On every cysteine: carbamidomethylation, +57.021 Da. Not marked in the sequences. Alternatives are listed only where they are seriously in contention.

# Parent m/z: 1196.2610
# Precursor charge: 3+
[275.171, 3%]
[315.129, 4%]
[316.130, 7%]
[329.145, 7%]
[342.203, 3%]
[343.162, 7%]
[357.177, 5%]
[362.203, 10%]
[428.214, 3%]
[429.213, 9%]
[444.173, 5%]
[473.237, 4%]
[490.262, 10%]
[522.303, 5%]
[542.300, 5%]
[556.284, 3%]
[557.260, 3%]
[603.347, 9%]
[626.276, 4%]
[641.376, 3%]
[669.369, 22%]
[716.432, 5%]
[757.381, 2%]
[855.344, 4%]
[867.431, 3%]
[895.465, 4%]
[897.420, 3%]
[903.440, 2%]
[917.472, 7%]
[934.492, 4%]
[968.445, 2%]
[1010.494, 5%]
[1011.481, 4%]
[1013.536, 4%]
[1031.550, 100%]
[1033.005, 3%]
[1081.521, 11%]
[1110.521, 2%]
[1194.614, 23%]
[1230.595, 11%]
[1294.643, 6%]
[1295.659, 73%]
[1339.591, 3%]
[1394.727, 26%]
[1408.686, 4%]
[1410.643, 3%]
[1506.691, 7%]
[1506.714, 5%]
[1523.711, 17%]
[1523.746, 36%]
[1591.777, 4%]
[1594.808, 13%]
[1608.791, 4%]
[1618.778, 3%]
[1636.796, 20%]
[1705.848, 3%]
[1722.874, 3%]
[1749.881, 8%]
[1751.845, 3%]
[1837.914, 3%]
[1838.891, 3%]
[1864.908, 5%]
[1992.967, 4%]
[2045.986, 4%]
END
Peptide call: LASLHFPEDANVNDILDQAEVTYPW[Dioxidation]LLQSGAK (high)
Modified residues: dioxidation on W25
Molecular formula: C161H244N40O53
Theoretical neutral mass: 3585.7627 Da
Precursor mass error: -0.4 ppm
Matched intensity: 83%
Peaks accounted for: y3 at 275.171 | internal DQA at 315.129 | internal PW[Dioxidation] at 316.130 | internal VND at 329.145 | internal DIL at 342.203 | internal NDI at 343.162 | internal LDQ at 357.177 | y4 at 362.203 | internal LDQA at 428.214 | internal PW[Dioxidation]L at 429.213 | internal DQAE at 444.173 | y5-NH3 at 473.237 | y5 at 490.262 | b5 at 522.303 | internal PW[Dioxidation]LL at 542.300 | y6 at 603.347 | internal PEDANV at 626.276 | a6 at 641.376 | b6 at 669.369 | y7 at 716.432 | b8 at 895.465 | y8-NH3 at 917.472 | y8 at 934.492 | b9 at 1010.494 | y9-H2O at 1013.536 | y9 at 1031.550 | b10 at 1081.521 | y10 at 1194.614 | b12 at 1294.643 | y11 at 1295.659 | y12 at 1394.727 | b13 at 1408.686 | b14-NH3 at 1506.691 | b14 at 1523.711 | y14 at 1594.808 | a15 at 1608.791 | b15-H2O at 1618.778 | b15 at 1636.796 | y15-NH3 at 1705.848 | y15 at 1722.874 | b16 at 1749.881 | b17 at 1864.908 | b18 at 1992.967 | b19-H2O at 2045.986

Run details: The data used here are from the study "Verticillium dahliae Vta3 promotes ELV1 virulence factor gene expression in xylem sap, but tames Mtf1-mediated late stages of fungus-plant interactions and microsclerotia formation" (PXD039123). Taxonomy: Verticillium dahliae JR2. Experimental condition: strain: JR2; material: mycelium; medium: potato dextrose medium; time: 5 days growth; extract: GFP-Trap pull-down eluate. Proteolytic enzyme: trypsin. Acquired on Q Exactive HF. Charge deconvolution was applied to those fragments whose charge was readable.